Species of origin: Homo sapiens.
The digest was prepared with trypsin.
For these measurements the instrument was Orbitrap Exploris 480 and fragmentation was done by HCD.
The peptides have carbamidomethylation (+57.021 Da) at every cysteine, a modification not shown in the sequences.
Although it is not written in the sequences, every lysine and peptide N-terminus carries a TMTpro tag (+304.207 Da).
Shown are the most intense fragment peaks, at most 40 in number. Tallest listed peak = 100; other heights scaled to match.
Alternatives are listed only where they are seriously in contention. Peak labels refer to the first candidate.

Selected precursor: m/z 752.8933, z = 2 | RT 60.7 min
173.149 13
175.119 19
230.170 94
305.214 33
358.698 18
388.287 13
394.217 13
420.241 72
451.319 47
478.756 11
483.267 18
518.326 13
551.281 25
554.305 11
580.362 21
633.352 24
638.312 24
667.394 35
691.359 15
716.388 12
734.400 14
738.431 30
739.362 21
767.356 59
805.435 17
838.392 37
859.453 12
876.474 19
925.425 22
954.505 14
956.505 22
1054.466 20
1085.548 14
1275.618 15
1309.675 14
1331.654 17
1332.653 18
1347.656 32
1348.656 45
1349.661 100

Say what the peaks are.
y1 +K 451.319; y2 +E 580.362; y3 +S 667.394; y4 +A 738.431; y6 +SE 954.505; y7 +M 1085.548; b1 +D 420.241; b2 +M 551.281; b3 +S 638.312; b4 +E 767.356; b5 +A 838.392; b6 +S 925.425; b7 +E 1054.466; a4 739.362; whole tag 305.214

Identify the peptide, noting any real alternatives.
DMSEASEK
Match confidence: very high, 99%
Runners-up: none found
Likely also present: GGVDTAAAPAGGAPPAHAPGPGR/3 at m/z 752.73, with y1 175.119; y5 483.267; b3 518.326; y6 554.305; b4 633.352; y7 691.359; b5 734.400; b6 805.435; y9 859.453; b7 876.474; y10 956.505; y15 1309.675